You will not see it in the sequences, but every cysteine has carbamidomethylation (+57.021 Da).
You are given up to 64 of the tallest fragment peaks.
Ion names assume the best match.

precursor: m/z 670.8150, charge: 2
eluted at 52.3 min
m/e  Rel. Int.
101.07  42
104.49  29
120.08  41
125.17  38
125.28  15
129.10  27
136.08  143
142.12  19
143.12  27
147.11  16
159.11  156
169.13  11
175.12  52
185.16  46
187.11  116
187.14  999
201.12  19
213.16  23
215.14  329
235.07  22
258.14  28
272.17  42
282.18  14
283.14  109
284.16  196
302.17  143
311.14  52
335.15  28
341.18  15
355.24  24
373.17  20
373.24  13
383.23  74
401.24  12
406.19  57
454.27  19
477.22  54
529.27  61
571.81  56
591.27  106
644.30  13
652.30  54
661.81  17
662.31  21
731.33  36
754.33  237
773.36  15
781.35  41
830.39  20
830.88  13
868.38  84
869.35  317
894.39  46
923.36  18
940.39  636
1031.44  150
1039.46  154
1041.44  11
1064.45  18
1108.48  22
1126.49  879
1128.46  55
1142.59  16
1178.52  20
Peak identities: 187.14 a(2); 1126.49 y(10); 940.39 y(8); 215.14 b(2); 869.35 y(7); 754.33 y(6); 284.16 b(3)-H2O; 1039.46 y(9); 302.17 b(3); 136.08 immonium Y; 591.27 y(5); 383.23 b(4)-H2O; 406.19 y(3); 477.22 y(4); 175.12 y(1); 258.14 SVA internal; 335.15 y(2); 1108.48 y(10)-H2O; 662.31 precursor-NH3(2+); 373.17 SVAD internal; 454.27 b(5)-H2O; 201.12 IS internal; 923.36 y(8)-NH3; 661.81 precursor-H2O(2+); 373.24 a(4); 401.24 b(4)
Proposed sequence: TISVADYNAACR - 0.99
Formula: C55H89N17O20S
Precursor mass error: -2.7 ppm
Intensity explained: 74%
Backbone bonds with an ion: 10 of 11
From protein: Isoleucine--tRNA ligase (ileS, A0A6N2TT18)
Taxon: Bacteroides intestinalis
Apparently also in the isolation window: VLSM[Oxidation]YSDPEQR (2+, m/z 670.81): 213.16 b(2); 529.27 y(4); 644.30 y(5); 731.33 y(6); 894.39 y(7); 1128.46 y(9)

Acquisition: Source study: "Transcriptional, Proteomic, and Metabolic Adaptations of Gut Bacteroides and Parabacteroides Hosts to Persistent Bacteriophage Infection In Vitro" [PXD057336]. The digesting enzyme was trypsin. Instrument: Orbitrap Exploris 480; fragmentation: HCD.